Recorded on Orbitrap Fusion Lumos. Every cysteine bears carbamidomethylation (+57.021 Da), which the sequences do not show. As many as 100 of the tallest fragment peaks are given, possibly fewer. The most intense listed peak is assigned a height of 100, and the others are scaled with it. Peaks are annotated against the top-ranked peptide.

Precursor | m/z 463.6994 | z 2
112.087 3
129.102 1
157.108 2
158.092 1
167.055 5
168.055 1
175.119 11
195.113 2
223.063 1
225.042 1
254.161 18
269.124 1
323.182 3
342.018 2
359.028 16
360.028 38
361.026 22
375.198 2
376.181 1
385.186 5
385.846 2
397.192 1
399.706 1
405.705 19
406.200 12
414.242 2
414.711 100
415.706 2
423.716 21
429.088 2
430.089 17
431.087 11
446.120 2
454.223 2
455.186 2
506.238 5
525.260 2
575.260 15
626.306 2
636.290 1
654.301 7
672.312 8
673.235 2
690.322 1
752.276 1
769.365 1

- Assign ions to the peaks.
  175.12 y1 +R | 375.20 y3 +AE | 506.24 y4 +M | 673.24 y5 +S[Phospho] | 254.16 b2 +RP | 752.28 b6 | 157.11 y1-H2O | 158.09 y1-NH3 | 575.26 y5-H3PO4 | 672.31 y6-H3PO4 | 323.18 b3-H3PO4 | 454.22 b4-H3PO4 | 525.26 b5-H3PO4 | 654.30 b6-H3PO4 | 414.71 precursor-H3PO4++ | 455.19 precursor-NH3++ | 112.09 R-NH3 immonium

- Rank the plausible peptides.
  RPS[Phospho]MAER
Probability correct: 99%

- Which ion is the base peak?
  The ion observed at m/z 414.711 is precursor-H3PO4++. It represents the whole peptide after loss of phosphoric acid.

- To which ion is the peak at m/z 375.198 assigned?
  At m/z 375.198: y3, corresponding to the last 3 residues (AER), charge 1+.

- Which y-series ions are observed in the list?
  y1, y3, y4 and y5.

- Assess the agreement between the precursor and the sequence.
  The m/z calculates to 463.6993, so the error is +0.2 ppm.